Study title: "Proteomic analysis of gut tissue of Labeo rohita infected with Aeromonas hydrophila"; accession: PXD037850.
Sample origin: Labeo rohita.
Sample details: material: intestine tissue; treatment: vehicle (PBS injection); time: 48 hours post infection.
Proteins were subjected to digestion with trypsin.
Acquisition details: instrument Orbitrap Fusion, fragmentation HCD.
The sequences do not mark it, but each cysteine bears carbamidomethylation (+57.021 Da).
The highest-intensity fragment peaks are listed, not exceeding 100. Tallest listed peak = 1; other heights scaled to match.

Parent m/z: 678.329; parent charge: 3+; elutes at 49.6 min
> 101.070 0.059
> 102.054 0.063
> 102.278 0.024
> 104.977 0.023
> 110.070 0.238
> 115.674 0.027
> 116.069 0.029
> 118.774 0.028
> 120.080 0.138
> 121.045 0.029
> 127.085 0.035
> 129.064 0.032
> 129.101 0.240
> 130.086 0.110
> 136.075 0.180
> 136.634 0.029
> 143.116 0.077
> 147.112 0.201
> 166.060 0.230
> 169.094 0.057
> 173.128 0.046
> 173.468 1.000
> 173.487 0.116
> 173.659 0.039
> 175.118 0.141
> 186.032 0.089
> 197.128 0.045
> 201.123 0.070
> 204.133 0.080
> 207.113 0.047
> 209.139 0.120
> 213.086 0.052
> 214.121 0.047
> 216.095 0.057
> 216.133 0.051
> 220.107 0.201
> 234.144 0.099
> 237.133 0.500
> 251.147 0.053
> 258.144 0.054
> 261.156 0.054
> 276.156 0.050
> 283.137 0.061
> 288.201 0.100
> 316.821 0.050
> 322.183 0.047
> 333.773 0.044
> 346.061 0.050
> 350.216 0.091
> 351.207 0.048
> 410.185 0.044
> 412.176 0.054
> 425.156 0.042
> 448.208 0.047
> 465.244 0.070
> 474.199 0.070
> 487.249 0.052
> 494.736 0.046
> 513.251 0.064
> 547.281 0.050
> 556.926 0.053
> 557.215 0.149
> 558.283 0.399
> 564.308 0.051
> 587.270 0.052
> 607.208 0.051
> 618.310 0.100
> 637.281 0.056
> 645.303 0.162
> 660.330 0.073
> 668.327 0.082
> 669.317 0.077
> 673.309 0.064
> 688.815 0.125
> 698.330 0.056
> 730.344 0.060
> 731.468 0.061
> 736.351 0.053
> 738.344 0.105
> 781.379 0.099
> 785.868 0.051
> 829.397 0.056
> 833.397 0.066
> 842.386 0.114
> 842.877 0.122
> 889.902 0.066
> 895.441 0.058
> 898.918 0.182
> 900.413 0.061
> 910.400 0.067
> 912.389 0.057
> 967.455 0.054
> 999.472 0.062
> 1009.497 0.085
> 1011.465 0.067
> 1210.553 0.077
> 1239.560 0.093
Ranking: {"VHLDVQMGEHTIDPNAEK": 0.99}
Molecular formula: C86H137N25O30S; Monoisotopic mass: 2031.9684 Da; Backbone bonds with an ion: 10 of 17; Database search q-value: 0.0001
Assignments:
* 237.13 = b2
* 558.28 = y5
* 129.10 = y1-H2O
* 110.07 = imm. H
* 147.11 = y1
* 898.92 = y16^2
* 645.30 = y17^3
* 209.14 = a2
* 842.39 = y15^2
* 130.09 = y1-NH3
* 738.34 = b13^2
* 350.22 = b3
* 1210.55 = y11
* 465.24 = b4
* 474.20 = int(DVQM)
* 889.90 = y16-H2O^2
* 673.31 = y6
* 102.05 = imm. E
* 283.14 = int(PNA)
* 101.07 = imm. Q
* 258.14 = y2-H2O
* 967.46 = y17^2
* 412.18 = int(PNAE)
* 564.31 = b5
* 276.16 = y2